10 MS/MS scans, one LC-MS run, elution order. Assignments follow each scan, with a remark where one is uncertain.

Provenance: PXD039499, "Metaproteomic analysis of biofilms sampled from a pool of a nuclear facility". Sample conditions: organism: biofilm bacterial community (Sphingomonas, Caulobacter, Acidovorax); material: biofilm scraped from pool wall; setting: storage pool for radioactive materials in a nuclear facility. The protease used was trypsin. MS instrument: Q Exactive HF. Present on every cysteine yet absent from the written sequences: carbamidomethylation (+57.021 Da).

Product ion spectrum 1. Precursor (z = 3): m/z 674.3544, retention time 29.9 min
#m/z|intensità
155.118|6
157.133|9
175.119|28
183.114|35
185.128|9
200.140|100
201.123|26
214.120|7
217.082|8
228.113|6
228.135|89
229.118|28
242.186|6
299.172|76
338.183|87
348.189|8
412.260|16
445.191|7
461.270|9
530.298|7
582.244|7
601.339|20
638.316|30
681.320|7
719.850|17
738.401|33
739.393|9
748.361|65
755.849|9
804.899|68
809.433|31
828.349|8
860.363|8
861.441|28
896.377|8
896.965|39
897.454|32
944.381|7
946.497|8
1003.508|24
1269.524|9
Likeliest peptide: NIAILGYGSQGHAHAQNLR selected as M+1 - 99%
Formula: C87H138N30O26
Intensity explained: 67%
Bond coverage: 13 of 18
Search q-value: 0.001
Neutral mass: 2020.041 Da (M+1 peak)
Order not fixed by the main ion series: N1-I2, G8-Q10, Q16-L18
Ion assignments:
175.119,y1
530.298,y4
601.339,y5
738.401,y6
809.433,y7
946.497,y8
1003.508,y9
638.316,y12 2+
719.850,y13 2+
748.361,y14 2+
804.899,y15 2+
861.441,y16 2+
896.965,y17 2+
228.135,b2
299.172,b3
412.260,b4
200.140,a2
157.133,internal IA-CO
185.128,internal IA

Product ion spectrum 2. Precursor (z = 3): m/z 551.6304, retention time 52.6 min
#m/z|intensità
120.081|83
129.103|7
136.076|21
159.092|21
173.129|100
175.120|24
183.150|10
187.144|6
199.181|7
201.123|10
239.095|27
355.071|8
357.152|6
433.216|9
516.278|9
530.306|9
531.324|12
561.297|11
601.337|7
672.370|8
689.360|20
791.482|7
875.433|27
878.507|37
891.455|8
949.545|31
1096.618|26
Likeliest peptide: no peptide assigned
Neutral mass: 1651.869 Da

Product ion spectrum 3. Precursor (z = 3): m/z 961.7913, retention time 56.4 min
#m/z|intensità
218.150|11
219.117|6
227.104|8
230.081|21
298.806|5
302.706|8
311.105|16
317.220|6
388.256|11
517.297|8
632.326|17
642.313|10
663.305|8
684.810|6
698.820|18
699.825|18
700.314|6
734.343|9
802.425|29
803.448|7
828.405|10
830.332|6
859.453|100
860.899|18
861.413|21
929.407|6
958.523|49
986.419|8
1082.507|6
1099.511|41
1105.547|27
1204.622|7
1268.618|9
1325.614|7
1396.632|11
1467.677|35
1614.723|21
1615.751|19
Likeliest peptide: AVVDGEYDHLPEAAFYM[+15.9949]VGGIDEAVAK selected as M+1 - 99%
Formula: C129H192N30O43S
Intensity explained: 75%
Bond coverage: 16 of 26
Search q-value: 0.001
Neutral mass: 2882.352 Da (M+1 peak)
Order not fixed by the main ion series: A1-Y7, D8-H9, P11-E12, G20-I21, A26-K27
Ion assignments:
218.150,y2
317.220,y3
388.256,y4
517.297,y5
632.326,y6
802.425,y8
859.453,y9
958.523,y10
1105.547,y11
1268.618,y12
734.343,b7
986.419,b9
1099.511,b10
1325.614,b12
663.305,b12 2+
1396.632,b13
698.820,b13 2+
1467.677,b14
1614.723,b15
1204.622,y12-CH4SO
699.825,y13-NH3 2+
227.104,internal PE
311.105,internal YM[+15.9949]

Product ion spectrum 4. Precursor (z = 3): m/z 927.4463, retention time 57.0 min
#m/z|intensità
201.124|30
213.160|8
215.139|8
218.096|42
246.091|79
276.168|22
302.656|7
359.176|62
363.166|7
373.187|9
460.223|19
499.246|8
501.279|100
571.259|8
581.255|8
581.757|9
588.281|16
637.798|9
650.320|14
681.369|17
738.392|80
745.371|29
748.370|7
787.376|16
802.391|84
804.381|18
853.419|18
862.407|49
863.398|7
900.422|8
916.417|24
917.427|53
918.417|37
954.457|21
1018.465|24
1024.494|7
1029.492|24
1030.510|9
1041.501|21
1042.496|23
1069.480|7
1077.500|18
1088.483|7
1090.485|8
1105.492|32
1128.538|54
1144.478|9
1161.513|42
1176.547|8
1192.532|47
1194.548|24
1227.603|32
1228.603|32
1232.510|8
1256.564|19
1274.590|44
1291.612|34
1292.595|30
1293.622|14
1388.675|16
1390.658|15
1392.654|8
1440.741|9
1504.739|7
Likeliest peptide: NMITGAAQMDGAILVVSSTDGPM[+15.9949]PQTR selected as M+3 - 90%; alternatively NMITGAAQMDGAILVVSSTDGP[+15.9949]MPQTR selected as M+3 - 5%
Formula: C114H193N33O41S3
Intensity explained: 74%
Bond coverage: 19 of 26
Neutral mass: 2779.317 Da (M+3 peak)
Order not fixed by the main ion series: N1-M2, G5-A6, A7-Q8, D10-G11, P22-M23, P24-Q25, T26-R27
Ion assignments for the first candidate:
276.168,y2
501.279,y4
745.371,y6
373.187,y6 2+
802.391,y7
917.427,y8
1018.465,y9
1105.492,y10
1192.532,y11
1291.612,y12
1390.658,y13
246.091,b2
359.176,b3
460.223,b4
588.281,b6
787.376,b8
918.417,b9
1090.485,b11
1161.513,b12
1274.590,b13
681.369,y6-CH4SO
738.392,y7-CH4SO
853.419,y8-CH4SO
1041.501,y10-CH4SO
1088.483,y10-NH3
1128.538,y11-CH4SO
1227.603,y12-CH4SO
637.798,y12-NH3 2+
571.259,b6-NH3
900.422,b9-H2O
1144.478,b12-NH3
1256.564,b13-H2O
218.096,a2
213.160,internal LV
215.139,internal IT
1042.496,y10-CH4SO iso1
1228.603,y12-CH4SO iso1

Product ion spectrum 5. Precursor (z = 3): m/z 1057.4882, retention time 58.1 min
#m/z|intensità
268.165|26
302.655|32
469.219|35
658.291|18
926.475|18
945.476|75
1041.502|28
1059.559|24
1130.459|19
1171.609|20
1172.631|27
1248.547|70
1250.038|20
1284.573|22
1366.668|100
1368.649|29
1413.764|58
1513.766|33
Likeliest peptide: ATIANMAPEYGATCGFFPIDDKTLDYMR selected as M+2 - 55%; alternatively ATIAN[+0.9840]MAPEYGATCGFFPIDDKTLDYMR selected as M+1 - 5%; alternatively other - 40%
Neutral mass: 3169.443 Da (M+2 peak)
Ion assignments for the first candidate:
469.219,y3
926.475,y7
1041.502,y8
1366.668,y11
1248.547,y21 2+
268.165,b3-H2O
1284.573,b24-NH3 2+

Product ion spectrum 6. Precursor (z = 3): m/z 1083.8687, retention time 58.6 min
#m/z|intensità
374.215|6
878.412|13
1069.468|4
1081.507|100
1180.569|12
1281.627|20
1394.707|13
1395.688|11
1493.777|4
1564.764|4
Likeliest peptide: M[+15.9949]KETAESYLGETVTQAVITVPAYFNDAQR selected as M+1 - 90%
Formula: C142H222N36O49S
Intensity explained: 90%
Bond coverage: 6 of 28
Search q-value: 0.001
Neutral mass: 3248.584 Da (M+1 peak)
Order not fixed by the main ion series: M1-A16, P21-D26, A27-R29
Ion assignments:
374.215,y3
1081.507,y9
1180.569,y10
1281.627,y11
1394.707,y12
1493.777,y13
878.412,b16 2+

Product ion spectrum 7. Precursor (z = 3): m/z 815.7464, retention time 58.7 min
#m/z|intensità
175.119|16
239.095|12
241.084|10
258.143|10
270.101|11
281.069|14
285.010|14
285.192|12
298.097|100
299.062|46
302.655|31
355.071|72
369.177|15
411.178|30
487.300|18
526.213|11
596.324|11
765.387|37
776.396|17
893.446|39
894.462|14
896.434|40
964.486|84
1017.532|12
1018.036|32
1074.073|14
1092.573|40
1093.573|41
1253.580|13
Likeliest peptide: CHIDLSGIVEEVKAQYDAVAAR selected as M+1 - 99%
Formula: C105H170N30O35S
Intensity explained: 72%
Bond coverage: 11 of 21
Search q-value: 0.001
Neutral mass: 2444.217 Da (M+1 peak)
Order not fixed by the main ion series: C1-H2, L5-I8, V9-E11, Y16-D17, A18-A21
Ion assignments:
175.119,y1
487.300,y5
765.387,y7
893.446,y8
964.486,y9
1092.573,y10
596.324,y11 2+
1017.532,y19 2+
1074.073,y20 2+
298.097,b2
411.178,b3
526.213,b4
896.434,b8
1253.580,b11
776.396,b14 2+
894.462,y17-H2O 2+
270.101,a2
258.143,internal LSG
1018.036,y19 2+ iso1
1093.573,y10 iso1

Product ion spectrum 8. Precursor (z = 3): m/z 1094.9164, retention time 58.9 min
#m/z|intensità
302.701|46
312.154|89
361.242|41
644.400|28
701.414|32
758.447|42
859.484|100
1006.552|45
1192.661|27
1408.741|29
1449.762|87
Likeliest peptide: KIGGAEFLAQGTLYPDVIESVSFTGGPSVTIK selected as M+1 - 90%
Formula: C150H237N35O47
Intensity explained: 92%
Bond coverage: 9 of 31
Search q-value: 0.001
Neutral mass: 3281.727 Da (M+1 peak)
Order not fixed by the main ion series: K1-Y14, P15-I18, E19-S20, V21-S22, P27-V29, T30-K32
Ion assignments:
361.242,y3
644.400,y6
701.414,y7
758.447,y8
859.484,y9
1006.552,y10
1192.661,y12
1408.741,y14
1449.762,b14
312.154,internal PDV

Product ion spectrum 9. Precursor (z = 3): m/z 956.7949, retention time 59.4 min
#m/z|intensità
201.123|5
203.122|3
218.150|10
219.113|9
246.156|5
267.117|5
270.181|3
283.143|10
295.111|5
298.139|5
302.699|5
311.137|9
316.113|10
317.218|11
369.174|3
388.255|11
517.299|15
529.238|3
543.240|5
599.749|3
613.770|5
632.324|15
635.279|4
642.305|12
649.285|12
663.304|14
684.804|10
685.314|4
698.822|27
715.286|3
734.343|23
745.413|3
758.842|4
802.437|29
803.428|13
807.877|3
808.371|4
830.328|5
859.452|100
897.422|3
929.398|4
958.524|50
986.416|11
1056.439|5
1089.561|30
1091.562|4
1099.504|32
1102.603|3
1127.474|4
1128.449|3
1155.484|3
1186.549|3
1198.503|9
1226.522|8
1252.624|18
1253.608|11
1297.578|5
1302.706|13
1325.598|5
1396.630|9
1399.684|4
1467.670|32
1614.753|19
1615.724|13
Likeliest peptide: AVVDGEYDHLPEAAFYMVGGIDEAVAK selected as M+2 - 99%
Formula: C129H192N30O42S
Intensity explained: 75%
Bond coverage: 18 of 26
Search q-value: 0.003
Neutral mass: 2867.363 Da (M+2 peak)
Order not fixed by the main ion series: A1-V3, D4-Y7, D8-H9, P11-E12, A26-K27
Ion assignments:
218.150,y2
317.218,y3
388.255,y4
517.299,y5
632.324,y6
745.413,y7
802.437,y8
859.452,y9
958.524,y10
1089.561,y11
1252.624,y12
1399.684,y13
270.181,b3
734.343,b7
986.416,b9
1099.504,b10
1325.598,b12
663.304,b12 2+
1396.630,b13
698.822,b13 2+
1467.670,b14
1614.753,b15
807.877,b15 2+
201.123,y2-NH3
219.113,internal AF
267.117,internal YM-CO
283.143,internal FY-CO
295.111,internal YM
298.139,internal PEA
311.137,internal FY
316.113,internal DEA
369.174,internal PEAA
529.238,internal YDHL
808.371,b15 2+ iso1

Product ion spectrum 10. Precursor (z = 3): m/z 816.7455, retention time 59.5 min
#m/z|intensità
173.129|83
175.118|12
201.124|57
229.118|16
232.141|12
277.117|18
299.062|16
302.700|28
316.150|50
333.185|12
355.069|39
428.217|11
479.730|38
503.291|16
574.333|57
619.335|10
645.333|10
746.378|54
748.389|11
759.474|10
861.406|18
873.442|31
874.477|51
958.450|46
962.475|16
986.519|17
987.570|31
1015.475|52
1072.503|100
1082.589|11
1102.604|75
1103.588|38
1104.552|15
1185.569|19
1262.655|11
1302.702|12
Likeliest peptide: QIYVNPTGLFEIGGPDGDAGLTGR selected as M+1 - 99%
Formula: C108H167N29O36
Intensity explained: 46%
Bond coverage: 13 of 23
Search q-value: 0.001
Neutral mass: 2447.215 Da (M+1 peak)
Order not fixed by the main ion series: Q1-G8, F10-E11, G17-D18, G20-L21
Ion assignments:
175.118,y1
232.141,y2
333.185,y3
503.291,y5
574.333,y6
746.378,y8
861.406,y9
958.450,y10
479.730,y10 2+
1015.475,y11
1072.503,y12
1185.569,y13
873.442,b8
986.519,b9
1262.655,b11
277.117,internal FE